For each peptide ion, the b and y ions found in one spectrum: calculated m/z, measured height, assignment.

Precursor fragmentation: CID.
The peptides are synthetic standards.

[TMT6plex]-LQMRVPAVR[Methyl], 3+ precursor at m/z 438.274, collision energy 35
189.135 310 y1
228.650 170 y4(2+)
278.184 10 y5(2+)
288.203 30 y2
343.254 90 b1
356.235 40 y6(2+)
359.240 110 y3
379.731 889 b4(2+)
421.755 80 y7(2+)
429.265 90 b5(2+)
456.293 859 y4
471.313 320 b2
477.791 60 b6(2+)
485.784 100 y8(2+)
513.310 629 b7(2+)
555.361 290 y5
562.844 999 b8(2+)
602.353 110 b3
842.503 20 y7
970.561 10 y8
1025.613 20 b7

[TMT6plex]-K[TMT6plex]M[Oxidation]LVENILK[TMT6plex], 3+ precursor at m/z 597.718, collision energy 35
376.276 400 y1
424.277 200 b3(2+)
473.812 400 b4(2+)
489.360 999 y2
538.333 400 b5(2+)
651.896 799 b7(2+)
716.487 400 y4
845.529 400 y5

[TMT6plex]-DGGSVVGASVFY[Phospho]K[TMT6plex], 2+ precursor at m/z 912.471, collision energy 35
345.197 100 b1
376.276 60 y1
402.219 10 b2
459.240 30 b3
546.272 80 b4
619.305 70 y2
645.341 170 b5
744.409 240 b6
766.374 140 y3
801.430 80 b7
865.442 90 y4
872.468 999 b8
952.474 140 y5
959.500 60 b9
1023.511 70 y6
1058.568 50 b10
1080.533 290 y7
1179.601 150 y8
1205.636 50 b11
1278.670 30 y9
1365.702 20 y10
1422.723 10 y11
1448.666 30 b12
1479.745 120 y12

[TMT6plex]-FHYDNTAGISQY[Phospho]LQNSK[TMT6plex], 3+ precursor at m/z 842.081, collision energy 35
376.276 390 y1
377.239 120 b1
396.698 60 b4(2+)
409.750 20 y5(2+)
453.719 40 b5(2+)
463.308 410 y2
504.243 40 b6(2+)
514.298 70 b2
531.265 120 y6(2+)
539.761 80 b7(2+)
568.272 999 b8(2+)
577.351 799 y3
595.294 130 y7(2+)
624.814 410 b9(2+)
638.810 230 y8(2+)
668.330 90 b10(2+)
677.361 140 b3
695.352 100 y9(2+)
705.409 639 y4
723.863 450 y10(2+)
732.359 300 b11(2+)
759.382 110 y11(2+)
792.388 200 b4
809.906 280 y12(2+)
818.493 579 y5
853.874 659 b12(2+)
866.927 60 y13(2+)
906.431 100 b5
910.416 649 b13(2+)
924.441 20 y14(2+)
974.446 869 b14(2+)
1007.478 140 b6
1031.467 490 b15(2+)
1061.523 300 y6
1074.502 10 y16(2+)
1074.983 220 b16(2+)
1078.516 260 b7
1135.537 130 b8
1189.582 40 y7
1248.621 569 b9
1276.614 360 y8
1335.653 90 b10
1446.719 30 y10
1463.712 30 b11

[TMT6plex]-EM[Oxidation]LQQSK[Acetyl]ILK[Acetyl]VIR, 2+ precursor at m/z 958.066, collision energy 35
288.203 60 y2
359.213 440 b1
387.271 190 y3
477.329 10 y7(2+)
506.248 240 b2
557.377 500 y4
566.797 50 b7(2+)
584.874 180 y9(2+)
619.332 210 b3
623.339 40 b8(2+)
648.904 30 y10(2+)
670.461 639 y5
679.881 70 b9(2+)
705.446 30 y11(2+)
747.391 370 b4
764.934 90 b10(2+)
778.963 50 y12(2+)
783.545 490 y6
814.468 80 b11(2+)
871.010 100 b12(2+)
875.449 390 b5
962.481 50 b6
1040.683 999 y8
1132.587 260 b7
1168.741 879 y9
1245.671 360 b8
1296.800 779 y10
1358.755 270 b9
1409.884 420 y11
1528.861 170 b10
1556.919 260 y12
1627.929 90 b11
1741.013 160 b12